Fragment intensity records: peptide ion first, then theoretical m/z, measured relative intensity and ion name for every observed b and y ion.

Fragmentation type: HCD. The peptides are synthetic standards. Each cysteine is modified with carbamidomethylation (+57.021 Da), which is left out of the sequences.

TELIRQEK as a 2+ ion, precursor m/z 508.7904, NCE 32
(147.11,14) <y1>
(231.10,75) <b2>
(276.16,3) <y2>
(337.20,2) <y5^2>
(344.18,16) <b3>
(393.75,32) <y6^2>
(404.21,2) <y3>
(458.27,22) <y7^2>
(560.32,28) <y4>
(613.37,8) <b5>
(673.40,45) <y5>
(741.43,6) <b6>
(786.48,100) <y6>
(870.47,20) <b7>
(915.53,12) <y7>

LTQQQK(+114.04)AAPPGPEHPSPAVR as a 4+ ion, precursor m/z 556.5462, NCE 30
(175.12,3) <y1>
(215.14,4) <b2>
(313.68,4) <y6^2>
(343.20,1) <b3>
(381.87,1) <y11^3>
(382.21,2) <y7^2>
(414.22,23) <y12^3>
(421.23,1) <b6^2>
(442.28,5) <y4>
(471.26,3) <b4>
(492.27,2) <b8^2>
(495.26,5) <y9^2>
(523.77,8) <y10^2>
(529.31,1) <y5>
(542.29,2) <y15^3>
(572.30,38) <y11^2>
(599.31,5) <b5>
(620.83,100) <y12^2>
(626.36,13) <y6>
(656.34,9) <y13^2>
(670.35,2) <y18^3>
(691.86,4) <y14^2>
(704.03,3) <y19^3>
(763.42,4) <y7>
(799.41,1) <b14^2>
(841.45,1) <b6>
(912.49,1) <b7>
(983.53,5) <b8>
(1046.54,1) <y10>
(1143.59,2) <y11>

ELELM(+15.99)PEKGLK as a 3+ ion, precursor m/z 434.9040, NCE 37
(147.11,37) <y1>
(243.13,20) <b2>
(260.20,12) <y2>
(317.22,32) <y3>
(336.21,29) <y6^2>
(409.73,10) <y7^2>
(445.31,34) <y4>
(574.36,16) <y5>
(671.41,100) <y6>
(818.44,6) <y7>